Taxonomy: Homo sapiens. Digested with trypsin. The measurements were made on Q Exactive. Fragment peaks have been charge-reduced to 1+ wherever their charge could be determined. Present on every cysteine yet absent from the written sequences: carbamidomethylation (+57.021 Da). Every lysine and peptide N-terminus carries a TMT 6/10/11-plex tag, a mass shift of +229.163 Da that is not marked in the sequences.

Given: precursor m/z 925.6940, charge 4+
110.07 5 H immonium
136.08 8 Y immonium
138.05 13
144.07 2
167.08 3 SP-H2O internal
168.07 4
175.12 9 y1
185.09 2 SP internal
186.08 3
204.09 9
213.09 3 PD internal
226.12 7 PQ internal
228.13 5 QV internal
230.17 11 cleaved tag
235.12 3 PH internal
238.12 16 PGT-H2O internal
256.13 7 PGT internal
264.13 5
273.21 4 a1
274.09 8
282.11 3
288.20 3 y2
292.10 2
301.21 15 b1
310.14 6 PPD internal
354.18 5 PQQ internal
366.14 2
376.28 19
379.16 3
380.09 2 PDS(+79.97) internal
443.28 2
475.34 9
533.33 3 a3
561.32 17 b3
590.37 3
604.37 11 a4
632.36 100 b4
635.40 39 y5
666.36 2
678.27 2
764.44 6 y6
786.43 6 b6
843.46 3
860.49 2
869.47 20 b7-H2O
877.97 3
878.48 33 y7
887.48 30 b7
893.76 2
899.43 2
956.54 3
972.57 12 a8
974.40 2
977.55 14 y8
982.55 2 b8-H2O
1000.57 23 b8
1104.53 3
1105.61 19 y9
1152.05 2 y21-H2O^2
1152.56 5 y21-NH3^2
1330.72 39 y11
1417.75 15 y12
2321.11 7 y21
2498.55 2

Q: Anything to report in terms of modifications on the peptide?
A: Yes. The peptide carries the following: phosphorylation on S11.

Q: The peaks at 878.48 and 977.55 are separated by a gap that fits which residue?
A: The observed gap, 99.07, agrees with the residue mass of valine (V), 99.07.

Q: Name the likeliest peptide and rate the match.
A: APYAPGTLPDS(+79.97)PPDSGSEAYSPQQVNEPHLLR (prob. 90%)

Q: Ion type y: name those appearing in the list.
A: y1, y2, y5, y6, y7, y8, y9, y11, y12 and y21.

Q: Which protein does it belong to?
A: Myelin regulatory factor (MYRF, Q9Y2G1), residues 128 to 159.

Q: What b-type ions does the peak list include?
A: b1, b3, b4, b6, b7 and b8.

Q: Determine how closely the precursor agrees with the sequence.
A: Calculation gives m/z 925.6937, hence an error of +0.3 ppm.